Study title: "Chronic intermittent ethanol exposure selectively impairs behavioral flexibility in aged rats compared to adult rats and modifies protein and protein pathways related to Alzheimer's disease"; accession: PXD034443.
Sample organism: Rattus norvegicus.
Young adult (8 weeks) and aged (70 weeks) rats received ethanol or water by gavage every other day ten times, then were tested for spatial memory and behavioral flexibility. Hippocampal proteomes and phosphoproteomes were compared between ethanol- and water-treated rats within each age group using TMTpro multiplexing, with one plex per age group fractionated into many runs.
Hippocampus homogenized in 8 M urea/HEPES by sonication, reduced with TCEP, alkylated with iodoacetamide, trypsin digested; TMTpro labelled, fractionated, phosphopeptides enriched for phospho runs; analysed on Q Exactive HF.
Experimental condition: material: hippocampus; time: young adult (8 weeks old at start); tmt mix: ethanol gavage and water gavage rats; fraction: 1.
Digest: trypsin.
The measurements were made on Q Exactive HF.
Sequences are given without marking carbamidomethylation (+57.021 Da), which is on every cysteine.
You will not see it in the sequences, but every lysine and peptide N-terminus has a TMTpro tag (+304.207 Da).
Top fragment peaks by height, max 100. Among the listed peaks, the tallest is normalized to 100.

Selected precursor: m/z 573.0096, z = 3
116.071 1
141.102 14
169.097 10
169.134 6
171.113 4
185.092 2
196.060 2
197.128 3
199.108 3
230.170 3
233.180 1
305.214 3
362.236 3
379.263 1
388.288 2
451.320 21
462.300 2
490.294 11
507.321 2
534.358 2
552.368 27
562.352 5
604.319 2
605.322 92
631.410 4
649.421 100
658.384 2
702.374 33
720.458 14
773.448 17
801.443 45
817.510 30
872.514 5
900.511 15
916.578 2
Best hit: GQDPVVPAPTK
ID confidence: firm
Close rivals: nothing close
PTMs: only the fixed ones
Elemental formula: C65[13C]14H131N15[15N]4O22
Calculated monoisotopic mass: 1716.0067 Da
Mass error: +0.1 ppm
Share of listed intensity explained: 96%
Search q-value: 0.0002
Organism: Rattus norvegicus
Order taken from the database: none
Identified fragments:
649.42 y3
605.32 b3
801.44 b5
702.37 b4
817.51 y5
552.37 y2
451.32 y1
773.45 a5
900.51 b6
141.10 int. PA-CO
720.46 y4
490.29 b2
169.10 int. PA
169.13 int. PV-CO
872.51 a6
171.11 int. PT-CO
631.41 y3-H2O
305.21 cleaved tag
197.13 int. PV
362.24 b1
199.11 int. PT
534.36 y2-H2O
916.58 y6
462.30 a2